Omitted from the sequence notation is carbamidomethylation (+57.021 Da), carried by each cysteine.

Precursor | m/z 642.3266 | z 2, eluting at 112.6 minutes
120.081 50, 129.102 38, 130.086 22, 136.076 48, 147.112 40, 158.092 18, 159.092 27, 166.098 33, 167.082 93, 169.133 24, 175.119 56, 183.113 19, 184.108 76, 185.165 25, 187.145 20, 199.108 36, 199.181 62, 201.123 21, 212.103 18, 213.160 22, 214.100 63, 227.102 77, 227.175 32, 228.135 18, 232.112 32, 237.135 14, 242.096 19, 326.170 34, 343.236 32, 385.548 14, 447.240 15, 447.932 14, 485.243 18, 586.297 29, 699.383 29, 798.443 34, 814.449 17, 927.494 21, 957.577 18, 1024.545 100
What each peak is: y1 +R 175.12; y4 +TFY 586.30; y5 +L 699.38; y6 +V 798.44; y7 +E 927.49; y8 +P 1024.55; y1-NH3 158.09; b2-H2O 242.10; a2 232.11; int. PEV 326.17; imm(F) 120.08; imm(Y) 136.08
ID: QMPEVLTFYR (prob. 0.99)
Molecular formula: C59H90N14O16S; Calculated monoisotopic mass: 1282.6380 Da; Cleavages seen: 6 of 9; Source protein: DNA-binding transcriptional activator DecR (PMI0123, B4EU61); Protein positions: 89-98; Species: Proteus mirabilis; Precursor neutral mass: 1282.639 Da; Order not shown by the fragments: Q1-M2, T7-Y9

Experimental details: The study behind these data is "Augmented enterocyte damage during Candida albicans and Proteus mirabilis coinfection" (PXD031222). Species in the dataset: Candida albicans and Proteus mirabilis HI4320. Sample conditions: strain: HI4320; medium: KBM cell culture medium; treatment: none (unconditioned medium); time: 5 h. Proteolysis was carried out with trypsin. Recorded on Q Exactive HF.